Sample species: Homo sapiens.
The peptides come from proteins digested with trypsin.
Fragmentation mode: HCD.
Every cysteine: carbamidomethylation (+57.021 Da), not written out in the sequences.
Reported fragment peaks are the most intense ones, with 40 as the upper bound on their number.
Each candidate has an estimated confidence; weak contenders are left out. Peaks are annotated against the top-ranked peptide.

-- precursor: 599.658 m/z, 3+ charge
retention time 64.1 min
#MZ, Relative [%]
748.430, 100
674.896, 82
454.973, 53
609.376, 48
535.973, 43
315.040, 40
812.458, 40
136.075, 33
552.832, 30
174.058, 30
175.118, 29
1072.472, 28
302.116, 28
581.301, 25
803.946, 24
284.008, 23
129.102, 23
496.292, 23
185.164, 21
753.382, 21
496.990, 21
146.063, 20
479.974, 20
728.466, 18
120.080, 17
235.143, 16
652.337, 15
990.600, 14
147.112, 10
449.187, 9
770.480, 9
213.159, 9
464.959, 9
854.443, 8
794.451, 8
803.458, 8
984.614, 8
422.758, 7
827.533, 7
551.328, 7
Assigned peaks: 120.080 = F immonium; 146.063 = a1; 174.058 = b1; 175.118 = y1; 302.116 = b2; 422.758 = y7++; 449.187 = b3; 496.292 = y8++; 552.832 = y9++; 609.376 = y10++; 674.896 = y11++; 748.430 = y12++; 803.458 = y13-H2O++; 803.946 = y13-NH3++; 812.458 = y13++
Ranked matches:
#1 [+42.0106]-MQFMLLFSRQGKLR (prob. 99%)
Chemical formula: C81H133N23O19S2; Calculated mass: 1795.9590 Da; Species: Homo sapiens; Precursor neutral mass: 1795.952 Da